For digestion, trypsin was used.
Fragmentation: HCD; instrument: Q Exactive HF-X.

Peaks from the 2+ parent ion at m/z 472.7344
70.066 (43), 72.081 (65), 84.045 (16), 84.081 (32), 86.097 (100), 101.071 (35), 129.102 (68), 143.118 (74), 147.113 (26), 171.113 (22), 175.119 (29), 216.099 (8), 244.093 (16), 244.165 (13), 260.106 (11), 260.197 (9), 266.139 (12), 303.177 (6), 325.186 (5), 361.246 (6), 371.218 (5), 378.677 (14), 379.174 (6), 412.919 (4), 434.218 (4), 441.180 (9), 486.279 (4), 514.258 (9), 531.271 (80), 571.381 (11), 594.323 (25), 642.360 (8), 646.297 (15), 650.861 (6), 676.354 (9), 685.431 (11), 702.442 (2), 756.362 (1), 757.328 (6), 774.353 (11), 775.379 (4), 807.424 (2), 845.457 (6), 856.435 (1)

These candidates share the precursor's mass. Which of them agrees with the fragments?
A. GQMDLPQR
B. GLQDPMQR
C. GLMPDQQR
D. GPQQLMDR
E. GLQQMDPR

The peptide is GLQDPMQR (B).

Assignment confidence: 0.99
Explained peaks: Imm-P (70.066), Imm-Q-17 (84.045), Imm-L/I (86.097), Imm-Q (101.071), a2 (143.118), b2 (171.113), y1 (175.119), int. QD-28 (216.099), int. QD (244.093), int. MQ (260.106), y4(2+) (266.139), y2 (303.177), y6-18(2+) (378.677), y3 (434.218), y4 (531.271), y5 (646.297), y6-17 (757.328), y6 (774.353)